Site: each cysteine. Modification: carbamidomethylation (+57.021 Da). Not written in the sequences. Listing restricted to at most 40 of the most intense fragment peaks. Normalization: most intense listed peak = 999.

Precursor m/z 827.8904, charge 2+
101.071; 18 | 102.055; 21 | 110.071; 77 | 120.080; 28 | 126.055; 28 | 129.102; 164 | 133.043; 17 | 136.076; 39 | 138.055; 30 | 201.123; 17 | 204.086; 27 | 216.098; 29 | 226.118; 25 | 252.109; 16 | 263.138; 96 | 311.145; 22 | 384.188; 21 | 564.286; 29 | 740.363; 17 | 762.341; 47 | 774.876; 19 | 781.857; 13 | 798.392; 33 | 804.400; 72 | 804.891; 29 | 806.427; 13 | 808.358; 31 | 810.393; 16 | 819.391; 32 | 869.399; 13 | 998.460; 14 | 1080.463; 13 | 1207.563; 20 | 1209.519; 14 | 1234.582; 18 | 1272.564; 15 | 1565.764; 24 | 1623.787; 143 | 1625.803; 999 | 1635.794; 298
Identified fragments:
* 101.071 = immonium Q
* 102.055 = immonium E
* 110.071 = immonium H
* 252.109 = b2
* 564.286 = b5
* 762.341 = b14++
* 808.358 = b7
* 1080.463 = b10
* 1209.519 = b11
Putative peptide: HNVNVDESGQETNVI
Estimated confidence: 0.90
Next best: none close
Modifications: none
Theoretical neutral mass: 1653.7594 Da
Mass error: +4.1 ppm
Share of listed intensity explained: 10%
Stretches of unproven order: H1-N2, V3-V5, D6-E7, S8-Q10, T12-V14

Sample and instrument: Derived from Mus musculus. Sample conditions: extract: 80% acetonitrile supernatant, HLB solid phase extraction, reduced and alkylated peptides. The analysis was done without digesting the sample with a protease. MS instrument: Q Exactive.